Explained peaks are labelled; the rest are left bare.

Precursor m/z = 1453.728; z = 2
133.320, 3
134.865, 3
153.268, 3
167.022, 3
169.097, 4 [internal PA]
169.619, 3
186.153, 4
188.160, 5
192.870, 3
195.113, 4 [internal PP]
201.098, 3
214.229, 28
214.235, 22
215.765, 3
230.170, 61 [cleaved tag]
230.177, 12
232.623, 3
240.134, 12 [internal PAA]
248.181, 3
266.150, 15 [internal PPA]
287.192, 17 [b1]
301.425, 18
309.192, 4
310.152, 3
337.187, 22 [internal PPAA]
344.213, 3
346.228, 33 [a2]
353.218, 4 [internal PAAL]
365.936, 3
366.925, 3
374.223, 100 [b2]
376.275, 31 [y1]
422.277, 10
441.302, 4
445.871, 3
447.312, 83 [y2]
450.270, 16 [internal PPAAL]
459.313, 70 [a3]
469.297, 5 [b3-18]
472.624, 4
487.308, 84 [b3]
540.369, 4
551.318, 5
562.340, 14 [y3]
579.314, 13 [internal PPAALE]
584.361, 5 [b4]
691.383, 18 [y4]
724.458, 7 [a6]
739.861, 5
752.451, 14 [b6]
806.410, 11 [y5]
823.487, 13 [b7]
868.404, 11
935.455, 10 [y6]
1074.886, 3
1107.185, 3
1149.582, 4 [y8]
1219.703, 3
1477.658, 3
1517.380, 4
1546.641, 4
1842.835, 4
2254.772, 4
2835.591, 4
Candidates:
1) (+229.16)-GSLPPAALESSDSTNTTIEDEDAK(+229.16) (prob. 99%)
Modified residues: a TMT 6/10/11-plex tag on the N-terminus and a TMT 6/10/11-plex tag on K24
Share of listed intensity explained: 76%
Bond coverage: 13 of 23
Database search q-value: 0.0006
Neutral mass: 2905.441 Da
Residues whose order the peaks leave open: P5-A6, L8-T16, T17-I18

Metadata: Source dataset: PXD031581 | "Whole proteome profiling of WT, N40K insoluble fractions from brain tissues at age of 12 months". Sample species: Mus musculus. Hippocampus extracted with RIPA; insoluble pellet in 8 M urea/2% SDS, in-gel digestion, TMT labeling, basic pH RP-HPLC into 80 fractions, 2.5 h C18 nanoLC gradient, Q Exactive HF data-dependent MS/MS. For digestion, trypsin was used. Acquired on Q Exactive HF with HCD.